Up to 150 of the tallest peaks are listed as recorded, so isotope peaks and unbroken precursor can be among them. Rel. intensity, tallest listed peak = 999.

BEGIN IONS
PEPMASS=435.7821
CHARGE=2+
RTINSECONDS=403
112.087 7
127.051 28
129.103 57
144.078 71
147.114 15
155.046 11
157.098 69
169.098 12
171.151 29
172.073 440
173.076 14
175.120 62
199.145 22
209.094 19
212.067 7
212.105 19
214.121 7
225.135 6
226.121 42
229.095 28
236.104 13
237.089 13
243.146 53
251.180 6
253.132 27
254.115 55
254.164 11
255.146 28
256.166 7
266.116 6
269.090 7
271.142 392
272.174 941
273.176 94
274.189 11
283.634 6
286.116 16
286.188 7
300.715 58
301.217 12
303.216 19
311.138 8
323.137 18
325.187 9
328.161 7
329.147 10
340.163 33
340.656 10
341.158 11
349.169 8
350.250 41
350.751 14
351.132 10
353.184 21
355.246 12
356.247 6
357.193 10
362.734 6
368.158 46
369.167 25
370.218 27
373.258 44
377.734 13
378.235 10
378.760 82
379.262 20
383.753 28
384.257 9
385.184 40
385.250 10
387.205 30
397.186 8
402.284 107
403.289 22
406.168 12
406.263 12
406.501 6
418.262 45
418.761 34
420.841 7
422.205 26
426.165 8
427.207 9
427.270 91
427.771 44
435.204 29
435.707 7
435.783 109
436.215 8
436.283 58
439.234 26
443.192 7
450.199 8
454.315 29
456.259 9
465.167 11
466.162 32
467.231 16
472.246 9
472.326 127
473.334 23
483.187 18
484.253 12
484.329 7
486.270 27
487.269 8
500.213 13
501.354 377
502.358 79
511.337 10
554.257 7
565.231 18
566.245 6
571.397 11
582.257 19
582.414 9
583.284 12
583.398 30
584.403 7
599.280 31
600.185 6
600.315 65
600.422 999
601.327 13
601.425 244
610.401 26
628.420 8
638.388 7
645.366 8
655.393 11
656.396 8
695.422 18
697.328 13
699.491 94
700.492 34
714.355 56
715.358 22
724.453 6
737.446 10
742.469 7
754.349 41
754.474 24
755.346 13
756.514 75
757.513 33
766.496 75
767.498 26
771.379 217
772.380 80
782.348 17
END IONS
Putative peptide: NGVVVVRK
Estimated confidence: 99%
Molecular formula: C38H71N13O10; Monoisotopic mass: 869.5447 Da; Matched intensity: 54%; From protein: Large ribosomal subunit protein uL3 (rplC, A0A4P6HMJ8); Location: 201-208
Assignments:
  112.09 imm R-NH3
  129.10 y1-H2O
  144.08 a2
  147.11 y1
  155.05 b2-NH3
  171.15 internal-VV-CO
  172.07 b2
  173.08 b2 isotope
  199.15 internal-VV
  243.15 a3
  251.18 y4++
  253.13 b3-H2O
  254.12 b3-NH3
  256.17 internal-GVV
  271.14 b3
  286.19 y2-NH3
  300.72 y5++
  301.22 y5++ isotope
  303.22 y2
  350.25 y6++
  350.75 y6++ isotope
  353.18 b4-NH3
  355.25 internal-VVR
  356.25 internal-VVR isotope
  378.76 y7++
  379.26 y7++ isotope
  402.28 y3
  403.29 y3 isotope
  427.27 p-NH3++
  427.77 p-NH3++ isotope
  435.78 p++
  436.28 p++ isotope
  454.32 internal-VVVR
  484.33 y4-NH3
  501.35 y4
  502.36 y4 isotope
  583.40 y5-NH3
  584.40 y5-NH3 isotope
  600.42 y5
  601.43 y5 isotope
  699.49 y6
  700.49 y6 isotope
  724.45 b7
  756.51 y7
  757.51 y7 isotope
Likely interfering peptide: VGNNVDPR, 2+, precursor 435.73. Ions: b2 157.10, y1 175.12, y2 272.17, b4 385.18, b5 484.25, y4 486.27, b6 599.28, y5 600.32, y6 714.36, y7 771.38

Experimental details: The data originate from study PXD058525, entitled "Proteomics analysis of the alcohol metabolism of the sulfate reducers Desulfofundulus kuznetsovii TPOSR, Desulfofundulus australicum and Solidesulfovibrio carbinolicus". Digest: trypsin. Fragmentation was carried out by HCD, with Orbitrap Exploris 480 as the instrument.